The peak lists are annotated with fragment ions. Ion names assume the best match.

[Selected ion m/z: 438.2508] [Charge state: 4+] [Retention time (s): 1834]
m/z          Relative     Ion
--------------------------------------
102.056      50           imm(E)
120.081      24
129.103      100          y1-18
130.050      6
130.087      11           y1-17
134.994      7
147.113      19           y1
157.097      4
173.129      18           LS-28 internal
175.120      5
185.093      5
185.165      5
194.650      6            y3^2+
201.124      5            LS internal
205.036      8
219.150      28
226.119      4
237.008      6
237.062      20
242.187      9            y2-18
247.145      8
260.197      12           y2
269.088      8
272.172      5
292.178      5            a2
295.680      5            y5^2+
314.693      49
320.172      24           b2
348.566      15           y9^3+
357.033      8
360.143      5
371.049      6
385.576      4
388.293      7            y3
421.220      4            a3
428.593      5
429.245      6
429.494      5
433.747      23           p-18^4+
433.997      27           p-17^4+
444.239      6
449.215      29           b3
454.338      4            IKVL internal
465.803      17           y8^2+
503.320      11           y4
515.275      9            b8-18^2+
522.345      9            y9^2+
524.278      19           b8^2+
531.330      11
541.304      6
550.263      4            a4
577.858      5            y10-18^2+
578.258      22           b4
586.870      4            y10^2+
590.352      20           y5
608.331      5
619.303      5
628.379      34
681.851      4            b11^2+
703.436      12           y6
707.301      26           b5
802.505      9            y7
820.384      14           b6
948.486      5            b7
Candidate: RYEEEIKVLSDKLK (99%)
Molecular formula: C78H132N20O25 | Calculated monoisotopic mass: 1748.9672 Da | Bonds covered: 12 of 13 | From protein: Tropomyosin alpha-1 chain (TPM1, P09493) | Residues: 220-233 | Precursor neutral mass: 1748.974 Da

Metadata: Derived from Homo sapiens. The sample: strain: HUVEC; material: endothelial cell lysate immunoprecipitate; treatment: VEGF; time: 30 min; extract: control IP (mouse IgG); method: nanoLC-MS/MS Q Exactive, label-free DDA. Peptide fragmentation: HCD.